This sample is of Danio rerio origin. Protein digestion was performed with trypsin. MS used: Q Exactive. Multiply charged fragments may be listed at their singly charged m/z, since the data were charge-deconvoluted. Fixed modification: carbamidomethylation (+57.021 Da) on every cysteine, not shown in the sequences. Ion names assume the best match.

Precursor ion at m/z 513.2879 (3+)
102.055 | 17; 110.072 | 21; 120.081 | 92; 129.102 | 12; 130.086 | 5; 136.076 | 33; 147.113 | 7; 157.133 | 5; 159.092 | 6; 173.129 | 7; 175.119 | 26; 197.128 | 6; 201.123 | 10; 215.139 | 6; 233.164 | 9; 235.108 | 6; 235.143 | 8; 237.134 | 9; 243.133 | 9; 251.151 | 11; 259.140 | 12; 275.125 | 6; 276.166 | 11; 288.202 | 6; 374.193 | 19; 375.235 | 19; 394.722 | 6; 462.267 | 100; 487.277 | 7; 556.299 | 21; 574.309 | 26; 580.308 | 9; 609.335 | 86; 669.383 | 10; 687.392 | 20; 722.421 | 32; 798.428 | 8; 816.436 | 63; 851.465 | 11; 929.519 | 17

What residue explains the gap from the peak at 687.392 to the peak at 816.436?
The gap comes to 129.044. The residue that fits is glutamate (E), residue mass 129.043.

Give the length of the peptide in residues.
13 residues in total.

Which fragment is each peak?
175.119 (y1) | 276.166 (y2) | 375.235 (y3) | 462.267 (y4) | 609.335 (y5) | 722.421 (y6) | 851.465 (y7) | 237.134 (b2) | 374.193 (b3) | 487.277 (b4) | 574.309 (b5) | 687.392 (b6) | 816.436 (b7) | 929.519 (b8) | 259.140 (y2-NH3) | 556.299 (b5-H2O) | 669.383 (b6-H2O) | 798.428 (b7-H2O) | 173.129 (int LS-CO) | 201.123 (int LS) | 215.139 (int LE-CO) | 235.108 (int FS) | 243.133 (int LE) | 251.151 (int HL) | 275.125 (int HH) | 102.055 (Imm-E) | 110.072 (Imm-H) | 120.081 (Imm-F)

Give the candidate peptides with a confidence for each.
VHHLSLELFSVTR (secure, 99%)

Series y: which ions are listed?
y1, y2, y3, y4, y5, y6 and y7.

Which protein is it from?
Titin isoform X1 (ttn.2, A0AC58GHF7), residues 18045 to 18057.

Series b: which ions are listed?
b2, b3, b4, b5, b6, b7 and b8.

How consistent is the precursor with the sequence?
The m/z should be 513.2877 in theory, so the error is +0.4 ppm.